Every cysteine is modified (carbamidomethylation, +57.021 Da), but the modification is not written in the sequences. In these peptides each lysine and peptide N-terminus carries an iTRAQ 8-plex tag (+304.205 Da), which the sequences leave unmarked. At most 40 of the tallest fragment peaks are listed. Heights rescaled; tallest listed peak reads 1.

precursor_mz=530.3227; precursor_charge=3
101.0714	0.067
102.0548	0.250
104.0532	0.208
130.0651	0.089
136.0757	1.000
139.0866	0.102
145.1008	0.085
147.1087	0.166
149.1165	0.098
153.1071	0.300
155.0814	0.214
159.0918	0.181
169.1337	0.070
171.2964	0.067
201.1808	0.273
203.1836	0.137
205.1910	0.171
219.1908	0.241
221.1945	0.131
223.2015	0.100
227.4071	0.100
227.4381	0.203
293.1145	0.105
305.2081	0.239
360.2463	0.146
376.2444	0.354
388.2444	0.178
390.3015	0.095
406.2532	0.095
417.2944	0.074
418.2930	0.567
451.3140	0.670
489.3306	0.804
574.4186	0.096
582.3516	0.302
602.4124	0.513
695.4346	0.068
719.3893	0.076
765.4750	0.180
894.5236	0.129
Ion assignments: y1 +K 451.3140, y2 +M 582.3516, y3 +L 695.4346, b1 +I 418.2930, b2 +A 489.3306, b3 +L 602.4124, b4 +Y 765.4750, b5 +E 894.5236, a1 390.3015, a3 574.4186, imm E 102.0548, imm M 104.0532, imm Y 136.0757, whole tag 305.2081
Plausible peptides:
  IALYELMK | confident
Monoisotopic mass: 1587.9520 Da | Mass error: -3.6 ppm | Bonds covered: 7 of 7 | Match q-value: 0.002 | Measured neutral mass: 1587.946 Da | Order taken from the database: none

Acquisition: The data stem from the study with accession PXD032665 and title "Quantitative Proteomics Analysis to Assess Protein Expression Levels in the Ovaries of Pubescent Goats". The biological material was derived from Capra hircus. Sample conditions: strain: Anhui white goat; material: ovary; itraq mix: prepubertal and pubertal ovaries. Protein digestion was performed with trypsin. Instrument used: Q Exactive HF.